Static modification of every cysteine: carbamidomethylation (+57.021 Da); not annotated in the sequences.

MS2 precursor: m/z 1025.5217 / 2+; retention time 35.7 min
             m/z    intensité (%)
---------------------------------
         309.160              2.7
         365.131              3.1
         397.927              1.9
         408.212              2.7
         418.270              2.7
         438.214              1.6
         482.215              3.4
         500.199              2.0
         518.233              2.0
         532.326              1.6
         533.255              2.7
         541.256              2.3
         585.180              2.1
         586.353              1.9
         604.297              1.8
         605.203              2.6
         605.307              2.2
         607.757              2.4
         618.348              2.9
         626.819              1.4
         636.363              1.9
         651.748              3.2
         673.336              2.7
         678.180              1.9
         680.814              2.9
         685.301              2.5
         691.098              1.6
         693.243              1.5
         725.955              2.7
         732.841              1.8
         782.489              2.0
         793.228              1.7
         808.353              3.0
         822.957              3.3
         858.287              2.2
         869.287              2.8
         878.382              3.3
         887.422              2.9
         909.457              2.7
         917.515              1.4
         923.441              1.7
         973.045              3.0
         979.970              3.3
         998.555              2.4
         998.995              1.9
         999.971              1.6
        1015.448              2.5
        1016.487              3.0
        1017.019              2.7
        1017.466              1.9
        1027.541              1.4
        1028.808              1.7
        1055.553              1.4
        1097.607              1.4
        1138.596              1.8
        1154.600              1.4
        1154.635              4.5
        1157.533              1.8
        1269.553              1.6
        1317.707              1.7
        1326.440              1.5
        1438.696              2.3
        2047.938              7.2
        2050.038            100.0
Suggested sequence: TKSSEAEYGVDTPVPASALK
Confidence: 90%
Mods: none
Calculated monoisotopic mass: 2049.0266 Da
Precursor mass error: +1.1 ppm
Share of listed intensity explained: 54%
Bond coverage: 9 of 19
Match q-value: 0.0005
Species: Chlamydomonas reinhardtii
Observed mass: 2049.029 Da
Explained peaks: 418.270 (y4+); 518.233 (b10-NH3++); 533.255 (b5+); 586.353 (y6+); 604.297 (b6+); 732.841 (b14++); 782.489 (y8+); 878.382 (b8-H2O+); 887.422 (b18-NH3++); 998.555 (y10+); 1017.019 (precursor-NH3++); 1097.607 (y11+); 1154.635 (y12+); 1317.707 (y13+); 2050.038 (precursor+)

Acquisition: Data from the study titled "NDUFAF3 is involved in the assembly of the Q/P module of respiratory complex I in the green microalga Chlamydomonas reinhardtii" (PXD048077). The sample under study is from Chlamydomonas reinhardtii. Experimental condition: material: purified mitochondria; extract: immunoprecipitation eluate. Proteins were proteolysed with trypsin. Data acquired on Q Exactive.